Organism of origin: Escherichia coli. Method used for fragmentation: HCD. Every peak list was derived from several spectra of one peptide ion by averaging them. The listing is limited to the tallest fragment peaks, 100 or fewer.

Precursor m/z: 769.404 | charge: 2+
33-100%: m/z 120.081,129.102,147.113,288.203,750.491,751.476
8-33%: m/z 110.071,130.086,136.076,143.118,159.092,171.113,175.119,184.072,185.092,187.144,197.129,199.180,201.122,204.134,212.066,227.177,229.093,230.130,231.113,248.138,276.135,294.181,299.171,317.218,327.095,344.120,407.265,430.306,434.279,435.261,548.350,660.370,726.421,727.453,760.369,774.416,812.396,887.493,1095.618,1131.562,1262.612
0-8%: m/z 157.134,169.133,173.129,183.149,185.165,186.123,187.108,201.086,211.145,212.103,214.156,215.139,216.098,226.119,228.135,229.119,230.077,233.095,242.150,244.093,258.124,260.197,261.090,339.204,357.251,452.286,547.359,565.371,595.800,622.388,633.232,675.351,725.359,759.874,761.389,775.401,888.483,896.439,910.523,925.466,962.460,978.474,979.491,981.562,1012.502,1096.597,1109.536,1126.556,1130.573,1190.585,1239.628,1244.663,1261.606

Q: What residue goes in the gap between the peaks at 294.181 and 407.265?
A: The gap amounts to 113.084; the matching residue is leucine or isoleucine (L/I) at residue mass 113.084.

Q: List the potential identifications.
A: NNDVNAFDKLLFK [confident, 99%]

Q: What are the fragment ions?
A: y1+ = 147.113 | y2+ = 294.181 | y3+ = 407.265 | y9+ = 1095.618 | b2+ = 229.093 | b3+ = 344.120 | y1-H2O+ = 129.102 | y1-NH3+ = 130.086 | b2-NH3+ = 212.066 | b3-NH3+ = 327.095 | immonium F = 120.081

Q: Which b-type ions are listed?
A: b2 and b3.

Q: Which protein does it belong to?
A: Acyl-coenzyme A dehydrogenase (fadE, Q47146), residues 529 to 541.